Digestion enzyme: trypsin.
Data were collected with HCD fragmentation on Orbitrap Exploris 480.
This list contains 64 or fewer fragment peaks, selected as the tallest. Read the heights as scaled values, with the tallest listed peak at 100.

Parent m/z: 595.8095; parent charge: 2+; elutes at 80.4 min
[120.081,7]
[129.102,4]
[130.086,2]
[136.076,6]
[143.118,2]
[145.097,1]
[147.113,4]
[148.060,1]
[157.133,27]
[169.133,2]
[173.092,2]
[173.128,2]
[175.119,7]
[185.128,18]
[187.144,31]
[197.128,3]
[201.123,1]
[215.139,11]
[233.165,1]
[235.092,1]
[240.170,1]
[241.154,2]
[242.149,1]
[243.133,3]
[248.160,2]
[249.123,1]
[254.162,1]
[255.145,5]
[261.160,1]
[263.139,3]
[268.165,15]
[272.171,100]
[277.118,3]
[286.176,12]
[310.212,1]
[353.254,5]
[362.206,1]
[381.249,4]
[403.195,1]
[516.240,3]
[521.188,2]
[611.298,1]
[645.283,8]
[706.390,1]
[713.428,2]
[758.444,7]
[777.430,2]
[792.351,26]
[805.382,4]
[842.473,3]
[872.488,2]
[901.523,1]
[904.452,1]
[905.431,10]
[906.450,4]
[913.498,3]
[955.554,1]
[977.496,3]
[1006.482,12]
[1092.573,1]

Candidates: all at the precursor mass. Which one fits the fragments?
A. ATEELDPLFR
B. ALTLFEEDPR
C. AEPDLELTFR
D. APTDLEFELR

Answer: B

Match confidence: 90%
Peak annotations: 120.081 -> F immonium, 157.133 -> a2, 175.119 -> y1, 185.128 -> b2, 187.144 -> int LT-CO, 197.128 -> int LT-H2O, 215.139 -> int LT, 233.165 -> int LF-CO, 249.123 -> int FE-CO, 254.162 -> y2-H2O, 255.145 -> y2-NH3, 261.160 -> int LF, 268.165 -> b3-H2O, 272.171 -> y2, 277.118 -> int FE, 286.176 -> b3, 362.206 -> int TLF, 381.249 -> b4-H2O, 516.240 -> y4, 521.188 -> int FEED, 645.283 -> y5, 792.351 -> y6, 905.431 -> y7, 1006.482 -> y8